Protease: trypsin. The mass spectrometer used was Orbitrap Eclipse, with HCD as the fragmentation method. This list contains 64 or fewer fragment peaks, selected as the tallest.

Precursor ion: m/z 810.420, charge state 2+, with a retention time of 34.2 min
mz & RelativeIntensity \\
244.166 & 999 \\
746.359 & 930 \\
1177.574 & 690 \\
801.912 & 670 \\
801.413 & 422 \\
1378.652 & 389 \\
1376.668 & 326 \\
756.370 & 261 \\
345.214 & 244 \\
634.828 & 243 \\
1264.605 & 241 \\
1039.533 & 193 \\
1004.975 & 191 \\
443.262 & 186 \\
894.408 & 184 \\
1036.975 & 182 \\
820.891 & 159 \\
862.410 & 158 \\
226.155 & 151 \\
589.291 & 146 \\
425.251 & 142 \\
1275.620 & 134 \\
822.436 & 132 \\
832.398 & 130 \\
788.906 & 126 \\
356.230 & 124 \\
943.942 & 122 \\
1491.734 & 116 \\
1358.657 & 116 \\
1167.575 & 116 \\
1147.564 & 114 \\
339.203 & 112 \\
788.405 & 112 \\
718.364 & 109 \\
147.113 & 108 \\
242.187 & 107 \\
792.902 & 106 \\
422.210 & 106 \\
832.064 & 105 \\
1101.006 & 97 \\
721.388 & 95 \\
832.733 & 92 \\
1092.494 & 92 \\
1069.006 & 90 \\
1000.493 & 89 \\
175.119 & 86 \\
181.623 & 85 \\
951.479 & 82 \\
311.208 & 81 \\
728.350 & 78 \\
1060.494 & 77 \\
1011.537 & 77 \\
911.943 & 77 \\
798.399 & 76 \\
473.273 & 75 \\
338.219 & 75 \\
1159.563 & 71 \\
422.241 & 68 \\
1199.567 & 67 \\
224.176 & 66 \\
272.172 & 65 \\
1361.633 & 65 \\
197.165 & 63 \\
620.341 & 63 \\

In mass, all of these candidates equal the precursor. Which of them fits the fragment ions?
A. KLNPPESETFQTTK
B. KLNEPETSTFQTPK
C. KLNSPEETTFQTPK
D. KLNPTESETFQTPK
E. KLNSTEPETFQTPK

C = KLNSPEETTFQTPK. In terms of matched b and y ions, the counts are 8 for A, 16 for B, 21 for C, 17 for D and 19 for E.

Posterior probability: 99%
Assignments:
147.113  y1
224.176  b2-18
226.155  y2-18
242.187  b2
244.166  y2
338.219  b3-18
339.203  b3-17
345.214  y3
356.230  b3
425.251  b4-18
443.262  b4
473.273  y4
589.291  y10(2+)
620.341  y5
721.388  y6
798.399  b7
801.413  p-18(2+)
801.912  p-17(2+)
822.436  y7
951.479  y8
1000.493  b9
1147.564  b10
1159.563  y10-18
1177.574  y10
1264.605  y11
1275.620  b11
1358.657  b12-18
1361.633  y12-17
1376.668  b12
1378.652  y12
1491.734  y13